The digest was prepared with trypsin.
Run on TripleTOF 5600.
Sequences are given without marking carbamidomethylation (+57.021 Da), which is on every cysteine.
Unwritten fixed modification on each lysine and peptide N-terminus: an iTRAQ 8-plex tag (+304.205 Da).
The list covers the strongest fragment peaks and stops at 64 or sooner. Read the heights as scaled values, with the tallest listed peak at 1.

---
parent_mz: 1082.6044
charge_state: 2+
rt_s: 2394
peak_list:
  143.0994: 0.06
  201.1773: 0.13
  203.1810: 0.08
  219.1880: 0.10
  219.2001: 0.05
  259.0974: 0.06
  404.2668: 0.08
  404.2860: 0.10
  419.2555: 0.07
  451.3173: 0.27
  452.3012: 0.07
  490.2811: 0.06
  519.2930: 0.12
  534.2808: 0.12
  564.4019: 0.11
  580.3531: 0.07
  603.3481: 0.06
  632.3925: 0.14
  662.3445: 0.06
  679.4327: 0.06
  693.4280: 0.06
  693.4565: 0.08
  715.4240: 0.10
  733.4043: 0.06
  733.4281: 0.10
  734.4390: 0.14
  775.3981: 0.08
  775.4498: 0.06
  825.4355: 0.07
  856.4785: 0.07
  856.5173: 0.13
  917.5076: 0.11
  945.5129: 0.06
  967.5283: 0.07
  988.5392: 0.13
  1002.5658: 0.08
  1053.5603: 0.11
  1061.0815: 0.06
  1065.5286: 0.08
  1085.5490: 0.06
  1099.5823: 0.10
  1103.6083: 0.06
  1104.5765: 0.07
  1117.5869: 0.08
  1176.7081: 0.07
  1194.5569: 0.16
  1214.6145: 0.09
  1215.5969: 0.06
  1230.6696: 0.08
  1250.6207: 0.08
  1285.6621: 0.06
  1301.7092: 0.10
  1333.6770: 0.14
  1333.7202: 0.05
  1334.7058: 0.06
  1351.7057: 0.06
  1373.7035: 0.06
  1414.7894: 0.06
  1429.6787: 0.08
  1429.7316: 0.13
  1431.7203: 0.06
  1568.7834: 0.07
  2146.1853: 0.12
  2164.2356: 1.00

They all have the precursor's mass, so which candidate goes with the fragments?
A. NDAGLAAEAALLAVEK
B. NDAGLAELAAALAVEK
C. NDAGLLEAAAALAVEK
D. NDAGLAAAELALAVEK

Final answer: D, NDAGLAAAELALAVEK. Count the b and y ions that match: 11 for A, 10 for B, 10 for C and 13 for D.

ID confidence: 99%
Assigned peaks: {"b1": 419.2555, "y1": 451.3173, "b2": 534.2808, "y2": 580.3531, "b4": 662.3445, "y3": 679.4327, "y4-NH3": 733.4281, "b7": 917.5076, "b8": 988.5392, "b9-H2O": 1099.5823, "b9": 1117.5869, "y8": 1176.7081, "b10": 1230.6696, "b11": 1301.7092, "b12": 1414.7894, "parent": 2164.2356}